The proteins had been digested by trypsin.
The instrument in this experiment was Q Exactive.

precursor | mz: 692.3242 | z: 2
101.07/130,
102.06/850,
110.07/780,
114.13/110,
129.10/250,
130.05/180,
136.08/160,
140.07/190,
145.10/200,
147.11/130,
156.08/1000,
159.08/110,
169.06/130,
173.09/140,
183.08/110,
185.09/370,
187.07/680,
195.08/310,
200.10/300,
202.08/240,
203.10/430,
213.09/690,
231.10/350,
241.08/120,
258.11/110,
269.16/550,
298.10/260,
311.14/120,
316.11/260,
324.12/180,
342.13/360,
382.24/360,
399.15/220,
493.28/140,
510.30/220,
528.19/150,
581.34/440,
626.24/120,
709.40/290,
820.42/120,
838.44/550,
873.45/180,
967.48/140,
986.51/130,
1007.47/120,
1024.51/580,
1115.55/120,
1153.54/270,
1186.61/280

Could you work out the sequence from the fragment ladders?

Precursor (2+) at m/z 692.3242: neutral mass 1382.634 Da.

The y ions, taken from the C-terminus, build up from water plus a proton (19.018):
y1 156.08: +137.06 = H
y2 269.16: +113.08 = L/I
y3 382.24: +113.08 = L/I
y4 510.30: +128.06 = Q
y5 581.34: +71.04 = A
y6 709.40: +128.06 = Q
y7 838.44: +129.04 = E
y8 967.48: +129.04 = E
y9 1024.51: +57.03 = G
y10 1153.54: +129.03 = E
From the final y ion to the whole peptide (MH+): 230.10 = a gap that may be E + T, or M + V (this step gives no order)

That gives (230.10 Da)EGEEQAQLLH; these steps do not settle the rest. Any L could be I.

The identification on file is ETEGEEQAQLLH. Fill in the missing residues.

ET weighs 230.090, for the gap of 230.10.
The whole peptide comes to 1382.631 Da, against 1382.634 measured.

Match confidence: high, 99%
Annotated peaks:
| m/z | ion |
|---|---|
| 156.08 | y1 |
| 269.16 | y2 |
| 382.24 | y3 |
| 510.30 | y4 |
| 581.34 | y5 |
| 709.40 | y6 |
| 838.44 | y7 |
| 967.48 | y8 |
| 1024.51 | y9 |
| 1153.54 | y10 |
| 231.10 | b2 |
| 493.28 | y4-NH3 |
| 820.42 | y7-H2O |
| 1007.47 | y9-NH3 |
| 213.09 | b2-H2O |
| 342.13 | b3-H2O |
| 399.15 | b4-H2O |
| 528.19 | b5-H2O |
| 102.06 | a1 |
| 203.10 | a2 |
| 159.08 | int. EG-CO |
| 169.06 | int. EG-H2O |
| 187.07 | int. EG |
| 200.10 | int. QA |
| 258.11 | int. EQ |
| 298.10 | int. EGE-H2O |
| 316.11 | int. EGE |
| 101.07 | imm(Q) |
| 110.07 | imm(H) |